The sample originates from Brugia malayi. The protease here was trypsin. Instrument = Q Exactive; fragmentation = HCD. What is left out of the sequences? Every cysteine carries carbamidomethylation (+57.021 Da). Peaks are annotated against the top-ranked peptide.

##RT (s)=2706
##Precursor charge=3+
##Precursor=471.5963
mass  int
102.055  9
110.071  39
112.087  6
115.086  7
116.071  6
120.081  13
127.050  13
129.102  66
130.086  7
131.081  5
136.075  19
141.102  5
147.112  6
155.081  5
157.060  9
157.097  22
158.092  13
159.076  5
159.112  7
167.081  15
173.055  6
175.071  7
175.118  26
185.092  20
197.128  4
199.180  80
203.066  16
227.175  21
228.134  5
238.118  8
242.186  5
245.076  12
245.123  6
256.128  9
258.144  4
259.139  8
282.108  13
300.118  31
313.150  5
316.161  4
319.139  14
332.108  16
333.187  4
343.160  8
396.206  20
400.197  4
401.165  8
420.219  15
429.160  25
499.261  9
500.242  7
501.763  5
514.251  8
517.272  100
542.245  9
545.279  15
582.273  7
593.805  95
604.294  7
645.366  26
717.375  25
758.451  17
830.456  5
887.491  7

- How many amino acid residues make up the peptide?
  It contains 13 residues.

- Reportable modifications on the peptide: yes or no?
  Modifications to report: none.

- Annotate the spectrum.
  175.118 (y1 +R); 333.187 (y3 +AS); 420.219 (y4 +S); 517.272 (y5 +P); 259.139 (y5++); 645.366 (y6 +K); 758.451 (y7 +L); 887.491 (y8 +E); 501.763 (y9++ +D); 545.279 (y10++ +S); 593.805 (y11++ +P); 396.206 (y11+++); 227.175 (b2 +IL); 158.092 (y1-NH3); 245.123 (y2-NH3); 316.161 (y3-NH3); 499.261 (y5-H2O); 500.242 (y5-NH3); 199.180 (a2); 131.081 (int(SA-CO)); 157.097 (int(PS-CO)); 159.076 (int(SA)); 167.081 (int(PS-H2O)); 175.071 (int(SD-CO)); 185.092 (int(PS)); 203.066 (int(SD)); 238.118 (int(PSA-H2O)); 242.186 (int(LK)); 245.076 (int(DE)); 256.128 (int(PSA)); 282.108 (int(PSD-H2O)); 300.118 (int(PSD)); 332.108 (int(SDE)); 343.160 (int(PSAS)); 429.160 (int(PSDE)); 542.245 (int(PSDEL)); 102.055 (imm. E); 112.087 (imm. R-NH3)

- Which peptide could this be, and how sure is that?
  ILPSDELKPSASR, probability 99%